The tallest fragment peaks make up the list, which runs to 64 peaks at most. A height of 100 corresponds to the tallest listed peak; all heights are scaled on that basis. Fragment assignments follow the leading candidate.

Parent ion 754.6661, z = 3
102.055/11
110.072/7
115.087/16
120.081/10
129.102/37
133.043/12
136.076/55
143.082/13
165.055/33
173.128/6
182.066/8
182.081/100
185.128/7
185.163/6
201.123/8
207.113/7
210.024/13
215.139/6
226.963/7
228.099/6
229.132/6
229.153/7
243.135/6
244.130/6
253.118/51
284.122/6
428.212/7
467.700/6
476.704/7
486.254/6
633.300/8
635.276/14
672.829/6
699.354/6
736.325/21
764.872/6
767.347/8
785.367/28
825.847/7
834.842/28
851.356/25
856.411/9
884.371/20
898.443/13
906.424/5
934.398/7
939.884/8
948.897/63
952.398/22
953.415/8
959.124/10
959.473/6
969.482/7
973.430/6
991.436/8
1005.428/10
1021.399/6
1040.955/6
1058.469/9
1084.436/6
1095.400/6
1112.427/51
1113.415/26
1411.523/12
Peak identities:
ion	m/z
y1	182.081
y2	253.118
b5	635.276
b6	736.325
b7	851.356
b8	952.398
b8(2+)	476.704
b9	1112.427
b14(2+)	834.842
b15(2+)	884.371
b16(2+)	948.897
b17(2+)	1005.428
b18(2+)	1040.955
b8-18	934.398
b8-18(2+)	467.700
b9-17	1095.400
b16-18(2+)	939.884
a9	1084.436
internal-IA	185.128
internal-EI-28	215.139
internal-EI	243.135
internal-DK	244.130
internal-PSDK	428.212
internal-KEVE	486.254
imm(E)	102.055
imm(F)	120.081
imm(C(cam))	133.043
imm(Y)	136.076
Peptide call: SRDEFTN[Deamidated]TC[Carbamidomethyl]PSDKEVEIAY - 99%
Elemental formula: C95H144N24O38S
Measured neutral mass: 2260.976 Da
Order not fixed by the main ion series: S1-F5, P10-E14

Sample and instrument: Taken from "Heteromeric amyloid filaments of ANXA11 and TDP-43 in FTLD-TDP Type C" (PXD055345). The specimen is from Homo sapiens. Conditions of this sample: material: prefrontal cortex, sarkosyl-insoluble filament extract; clinical group: FTLD-TDP type C; extract: sarkosyl-insoluble, chymotrypsin digest; fraction: 1. Proteins were cut into peptides with chymotrypsin. The instrument was Q Exactive Plus, and the fragmentation method was HCD.